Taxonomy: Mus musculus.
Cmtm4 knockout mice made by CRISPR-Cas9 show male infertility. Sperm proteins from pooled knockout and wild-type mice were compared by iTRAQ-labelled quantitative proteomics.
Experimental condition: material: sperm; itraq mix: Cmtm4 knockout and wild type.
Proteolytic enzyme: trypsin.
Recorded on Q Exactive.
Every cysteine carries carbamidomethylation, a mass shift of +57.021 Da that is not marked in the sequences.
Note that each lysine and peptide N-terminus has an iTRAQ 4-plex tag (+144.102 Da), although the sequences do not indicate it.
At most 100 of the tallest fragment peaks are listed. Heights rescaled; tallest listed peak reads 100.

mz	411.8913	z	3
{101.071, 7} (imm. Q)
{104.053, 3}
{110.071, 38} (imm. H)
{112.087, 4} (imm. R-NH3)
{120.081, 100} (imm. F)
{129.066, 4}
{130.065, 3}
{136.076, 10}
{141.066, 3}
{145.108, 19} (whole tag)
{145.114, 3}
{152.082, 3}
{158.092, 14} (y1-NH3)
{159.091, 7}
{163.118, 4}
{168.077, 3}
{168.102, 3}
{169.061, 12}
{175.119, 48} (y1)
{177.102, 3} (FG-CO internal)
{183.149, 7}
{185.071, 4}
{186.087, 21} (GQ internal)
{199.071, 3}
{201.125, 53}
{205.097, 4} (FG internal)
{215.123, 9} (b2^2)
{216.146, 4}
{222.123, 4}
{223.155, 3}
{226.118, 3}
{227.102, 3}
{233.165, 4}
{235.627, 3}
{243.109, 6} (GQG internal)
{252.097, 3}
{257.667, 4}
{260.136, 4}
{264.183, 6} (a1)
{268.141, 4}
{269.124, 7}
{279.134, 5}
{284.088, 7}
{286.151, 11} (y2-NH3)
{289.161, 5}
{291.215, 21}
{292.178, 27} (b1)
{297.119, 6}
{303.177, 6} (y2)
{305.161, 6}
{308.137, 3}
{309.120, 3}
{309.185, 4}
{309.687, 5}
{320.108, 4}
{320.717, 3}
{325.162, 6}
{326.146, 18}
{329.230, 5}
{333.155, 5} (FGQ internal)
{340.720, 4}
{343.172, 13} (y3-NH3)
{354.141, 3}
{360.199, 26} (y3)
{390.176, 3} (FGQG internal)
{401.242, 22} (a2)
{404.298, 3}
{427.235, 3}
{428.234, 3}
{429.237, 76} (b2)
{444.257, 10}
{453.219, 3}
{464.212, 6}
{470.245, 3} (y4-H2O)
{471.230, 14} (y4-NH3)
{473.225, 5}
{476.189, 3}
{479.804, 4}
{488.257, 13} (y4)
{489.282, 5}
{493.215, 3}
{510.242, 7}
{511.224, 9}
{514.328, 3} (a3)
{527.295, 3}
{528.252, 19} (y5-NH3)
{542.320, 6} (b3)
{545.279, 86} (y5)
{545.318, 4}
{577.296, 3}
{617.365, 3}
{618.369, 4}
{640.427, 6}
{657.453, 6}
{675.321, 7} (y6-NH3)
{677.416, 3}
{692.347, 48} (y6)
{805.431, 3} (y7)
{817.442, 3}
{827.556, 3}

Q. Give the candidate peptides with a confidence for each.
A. FHIFGQGQR
Conf.: near certain
Next best: none close